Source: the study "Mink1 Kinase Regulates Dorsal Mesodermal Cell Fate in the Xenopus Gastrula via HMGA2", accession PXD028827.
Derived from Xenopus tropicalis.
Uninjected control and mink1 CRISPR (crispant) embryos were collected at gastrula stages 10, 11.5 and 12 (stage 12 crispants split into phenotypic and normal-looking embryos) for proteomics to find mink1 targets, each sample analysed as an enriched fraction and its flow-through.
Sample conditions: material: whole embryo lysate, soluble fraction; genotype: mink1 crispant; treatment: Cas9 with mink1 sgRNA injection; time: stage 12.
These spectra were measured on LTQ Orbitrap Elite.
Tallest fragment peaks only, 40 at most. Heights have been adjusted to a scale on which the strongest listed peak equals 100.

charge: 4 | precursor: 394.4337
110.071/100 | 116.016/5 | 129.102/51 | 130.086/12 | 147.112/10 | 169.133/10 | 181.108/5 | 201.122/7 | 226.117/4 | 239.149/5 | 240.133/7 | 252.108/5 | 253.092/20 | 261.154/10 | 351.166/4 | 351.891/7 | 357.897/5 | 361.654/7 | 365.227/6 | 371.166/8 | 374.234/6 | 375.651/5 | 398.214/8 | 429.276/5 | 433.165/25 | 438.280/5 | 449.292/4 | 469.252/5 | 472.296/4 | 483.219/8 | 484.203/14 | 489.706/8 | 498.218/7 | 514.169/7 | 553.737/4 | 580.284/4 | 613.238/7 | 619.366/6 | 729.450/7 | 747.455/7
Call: HDTC(cam)VHDLQAHNK - 99%
PTMs: carbamidomethylation on C4
Formula: C64H99N23O22S
Theoretical neutral mass: 1573.7056 Da
Observed mass: 1573.706 Da
Stretches of unproven order: H1-D2, T3-C4
Annotation:
110.071  immonium H
129.102  y1-18
433.165  b7^2+
253.092  b2
130.086  y1-17
147.112  y1
261.154  y2
398.214  y3
489.706  b8^2+
613.238  b5
514.169  b4
498.218  internal TC(cam)VH
375.651  b6^2+
469.252  y4
252.108  internal HN
580.284  y5-17
553.737  b9^2+